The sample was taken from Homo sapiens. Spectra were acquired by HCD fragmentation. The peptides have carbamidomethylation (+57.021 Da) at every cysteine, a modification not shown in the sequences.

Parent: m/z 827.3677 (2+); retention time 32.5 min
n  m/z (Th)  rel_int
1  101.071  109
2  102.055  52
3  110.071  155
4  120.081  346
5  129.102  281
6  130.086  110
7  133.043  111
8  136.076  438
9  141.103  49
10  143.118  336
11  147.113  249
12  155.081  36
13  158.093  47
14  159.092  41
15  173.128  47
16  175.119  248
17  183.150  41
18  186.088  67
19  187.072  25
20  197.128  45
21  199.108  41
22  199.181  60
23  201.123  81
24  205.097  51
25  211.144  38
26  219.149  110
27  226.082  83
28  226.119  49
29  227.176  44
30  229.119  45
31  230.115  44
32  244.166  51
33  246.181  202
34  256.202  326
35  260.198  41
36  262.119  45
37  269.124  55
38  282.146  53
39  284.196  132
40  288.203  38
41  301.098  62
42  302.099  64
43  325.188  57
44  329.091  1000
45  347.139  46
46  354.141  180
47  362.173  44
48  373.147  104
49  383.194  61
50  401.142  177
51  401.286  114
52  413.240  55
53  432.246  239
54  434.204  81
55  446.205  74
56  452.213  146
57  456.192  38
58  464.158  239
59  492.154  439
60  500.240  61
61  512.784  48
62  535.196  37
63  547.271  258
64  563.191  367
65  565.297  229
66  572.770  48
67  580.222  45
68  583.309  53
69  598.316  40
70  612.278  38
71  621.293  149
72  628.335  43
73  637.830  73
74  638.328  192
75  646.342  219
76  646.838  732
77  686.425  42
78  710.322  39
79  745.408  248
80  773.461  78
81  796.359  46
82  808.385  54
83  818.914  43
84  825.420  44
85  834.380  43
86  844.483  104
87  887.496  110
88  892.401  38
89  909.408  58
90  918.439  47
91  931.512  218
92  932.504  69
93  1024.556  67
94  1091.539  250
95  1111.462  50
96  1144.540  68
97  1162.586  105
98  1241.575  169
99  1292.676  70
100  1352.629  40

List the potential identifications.
[-17.0265]-QGCYACSVVVDGEVK, probability 0.99

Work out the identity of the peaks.
147.113 y1 +K; 246.181 y2 +V; 432.246 y4 +GE; 547.271 y5 +D; 646.342 y6 +V; 745.408 y7 +V; 844.483 y8 +V; 931.512 y9 +S; 1091.539 y10 +C; 1162.586 y11 +A; 329.091 b3 +[-17.0265]-QGC; 492.154 b4 +Y; 563.191 b5 +A; 129.102 y1-H2O; 130.086 y1-NH3; 628.335 y6-H2O; 301.098 a3; 464.158 a4; 535.196 a5; 302.099 internal DGE; 347.139 internal CSV; 413.240 internal VVVD; 446.205 internal CSVV; 101.071 imm. Q; 102.055 imm. E; 133.043 imm. C(cam); 136.076 imm. Y

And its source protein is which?
Phosphatidylinositol 3-kinase regulatory subunit alpha (PIK3R1, P27986), residues 654 to 668.

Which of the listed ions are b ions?
b3, b4 and b5.

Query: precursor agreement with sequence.
Using the theoretical m/z of 827.3660, one obtains an error of +2.1 ppm.